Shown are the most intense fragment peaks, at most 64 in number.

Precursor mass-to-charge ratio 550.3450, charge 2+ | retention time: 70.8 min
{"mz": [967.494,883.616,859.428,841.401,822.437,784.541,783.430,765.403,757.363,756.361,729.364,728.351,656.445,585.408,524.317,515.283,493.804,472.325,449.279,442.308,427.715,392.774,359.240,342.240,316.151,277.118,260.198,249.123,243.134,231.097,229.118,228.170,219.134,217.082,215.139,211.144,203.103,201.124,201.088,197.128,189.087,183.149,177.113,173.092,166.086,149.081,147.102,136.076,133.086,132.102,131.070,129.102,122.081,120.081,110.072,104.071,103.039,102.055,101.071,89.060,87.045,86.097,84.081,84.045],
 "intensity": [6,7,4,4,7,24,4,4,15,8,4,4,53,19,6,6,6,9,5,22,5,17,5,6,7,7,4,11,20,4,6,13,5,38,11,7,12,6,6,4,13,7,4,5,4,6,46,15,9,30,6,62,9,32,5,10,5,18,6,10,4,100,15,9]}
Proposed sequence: SEVKALIRAL, 99%
Molecular formula: C49H90N14O14; Monoisotopic mass: 1098.6761 Da; Matched intensity: 50%; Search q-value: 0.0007; Protein: Centromere/kinetochore protein zw10 homolog (ZW10, O43264); Location: 755-764; Organism: Homo sapiens; Precursor neutral mass: 1098.675 Da; Residues the ladder does not order: S1-E2
Fragment ions:
132.102 → y1
359.240 → y3
472.325 → y4
585.408 → y5
656.445 → y6
784.541 → y7
392.774 → y7 2+
883.616 → y8
442.308 → y8 2+
217.082 → b2
316.151 → b3
515.283 → b5
449.279 → b8 2+
189.087 → a2
201.124 → int EV-CO
228.170 → int VK
229.118 → int EV
84.045 → imm(E-H2O)
84.081 → imm(K-NH3)
86.097 → imm(L/I)
102.055 → imm(E)

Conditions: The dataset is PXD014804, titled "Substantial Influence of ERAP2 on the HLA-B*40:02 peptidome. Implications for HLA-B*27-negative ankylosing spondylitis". The sample comes from Homo sapiens. Experimental condition: strain: HMy2.C1R transfected with HLA-B*40:02; material: B lymphoblastoid cells; extract: HLA class I-bound peptides (W6/32 immunoaffinity, acid elution). The workflow contained no protease digestion step. The measurements used Q Exactive as the mass spectrometer and HCD for fragmentation.